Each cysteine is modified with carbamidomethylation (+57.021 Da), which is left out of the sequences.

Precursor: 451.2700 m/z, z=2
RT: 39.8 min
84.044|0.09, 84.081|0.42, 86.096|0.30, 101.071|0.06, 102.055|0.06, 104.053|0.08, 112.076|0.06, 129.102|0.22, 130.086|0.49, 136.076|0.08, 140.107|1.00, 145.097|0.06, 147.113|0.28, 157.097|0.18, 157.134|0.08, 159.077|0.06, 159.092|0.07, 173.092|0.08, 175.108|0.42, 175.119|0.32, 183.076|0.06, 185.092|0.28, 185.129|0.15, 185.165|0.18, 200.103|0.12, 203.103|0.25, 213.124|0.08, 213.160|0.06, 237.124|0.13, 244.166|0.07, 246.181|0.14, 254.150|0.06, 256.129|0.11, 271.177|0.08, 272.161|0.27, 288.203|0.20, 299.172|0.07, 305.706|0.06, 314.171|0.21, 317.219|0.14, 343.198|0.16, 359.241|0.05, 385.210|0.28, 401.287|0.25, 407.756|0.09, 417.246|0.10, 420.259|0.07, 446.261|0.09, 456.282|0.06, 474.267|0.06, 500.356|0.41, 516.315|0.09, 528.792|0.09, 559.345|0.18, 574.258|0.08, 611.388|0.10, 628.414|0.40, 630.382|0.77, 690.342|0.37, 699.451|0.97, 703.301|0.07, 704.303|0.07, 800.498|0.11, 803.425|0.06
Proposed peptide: SK(+56.03)ALEAVK 0.90
Molecular formula: C40H72N10O13
Mass error: -2.9 ppm
Explained intensity: 36%
Bonds covered: 7 of 7
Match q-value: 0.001
Species: Homo sapiens
Observed mass: 900.525 Da
Order taken from the database: none
Marked peaks: y1 = 147.113 | y2 = 246.181 | y3 = 317.219 | y4 = 446.261 | y5 = 559.345 | y6 = 630.382 | y7(2+) = 407.756 | b2 = 272.161 | b3 = 343.198 | b4 = 456.282 | y1-H2O = 129.102 | y1-NH3 = 130.086 | b2-H2O = 254.150 | a2 = 244.166 | internal ALE = 314.171 | internal ALEA = 385.210 | imm E-H2O = 84.044 | imm K-NH3 = 84.081 | imm L/I = 86.096 | imm E = 102.055

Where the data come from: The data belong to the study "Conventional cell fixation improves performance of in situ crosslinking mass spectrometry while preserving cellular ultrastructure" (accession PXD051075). Species in the dataset: Escherichia coli and Homo sapiens. Sample conditions: strain: A549; material: cells; treatment: 4% formaldehyde fixation; dose: 1 mM labeling reagent; time: 30 min labeling; medium: Ham's F-12K with 10% FBS. Proteins were cut into peptides with trypsin. MS/MS on Orbitrap Eclipse, fragmentation by HCD.